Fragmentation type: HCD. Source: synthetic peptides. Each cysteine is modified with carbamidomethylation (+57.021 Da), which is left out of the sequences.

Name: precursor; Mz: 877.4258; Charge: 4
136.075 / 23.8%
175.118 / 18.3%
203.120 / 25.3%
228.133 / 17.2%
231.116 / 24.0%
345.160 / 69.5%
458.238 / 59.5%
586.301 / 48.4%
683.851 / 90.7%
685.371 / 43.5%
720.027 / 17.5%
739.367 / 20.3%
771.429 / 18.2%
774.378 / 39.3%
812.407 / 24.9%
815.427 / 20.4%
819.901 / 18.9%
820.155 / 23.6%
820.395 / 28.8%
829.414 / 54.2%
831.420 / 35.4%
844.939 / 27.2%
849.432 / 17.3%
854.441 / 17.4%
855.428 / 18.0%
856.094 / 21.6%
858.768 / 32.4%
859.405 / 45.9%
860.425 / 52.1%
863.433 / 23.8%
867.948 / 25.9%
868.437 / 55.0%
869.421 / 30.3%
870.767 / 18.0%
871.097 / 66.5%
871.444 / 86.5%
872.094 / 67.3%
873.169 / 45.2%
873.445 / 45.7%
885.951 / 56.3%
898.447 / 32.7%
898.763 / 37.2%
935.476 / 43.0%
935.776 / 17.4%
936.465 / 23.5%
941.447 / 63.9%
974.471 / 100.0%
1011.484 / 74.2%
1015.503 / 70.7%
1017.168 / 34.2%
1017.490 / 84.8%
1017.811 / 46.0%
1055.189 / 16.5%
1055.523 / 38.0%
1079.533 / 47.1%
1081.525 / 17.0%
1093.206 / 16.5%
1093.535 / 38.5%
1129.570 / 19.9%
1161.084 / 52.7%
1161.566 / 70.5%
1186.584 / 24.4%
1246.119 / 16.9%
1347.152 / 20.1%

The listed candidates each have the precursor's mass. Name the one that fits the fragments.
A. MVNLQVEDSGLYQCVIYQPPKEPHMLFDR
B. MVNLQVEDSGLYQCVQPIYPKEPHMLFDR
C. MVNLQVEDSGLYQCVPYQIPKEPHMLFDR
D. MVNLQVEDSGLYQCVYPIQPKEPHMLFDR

Option A: MVNLQVEDSGLYQCVIYQPPKEPHMLFDR. Matched ions (b and y): 22 for A, 20 for B, 20 for C and 20 for D.

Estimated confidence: 99%
Peaks accounted for: 136.075 is imm(Y) | 175.118 is y1 | 203.120 is a2 | 228.133 is int(NL) | 231.116 is b2 | 345.160 is b3 | 458.238 is b4 | 586.301 is b5 | 683.851 is y11++ | 685.371 is b6 | 720.027 is y17+++ | 739.367 is y12-NH3++ | 774.378 is y18+++ | 819.901 is y27++++ | 820.155 is y27++++ iso1 | 820.395 is y13-H2O++ | 829.414 is y13++ | 873.169 is p-NH3++++ | 885.951 is y14++ | 898.447 is y22+++ | 935.476 is y15++ | 941.447 is y23+++ | 974.471 is y24+++ | 1015.503 is y16++ | 1017.168 is y25+++ | 1079.533 is y17++ | 1161.084 is y18++ | 1186.584 is b11 | 1246.119 is y20++ | 1347.152 is y22++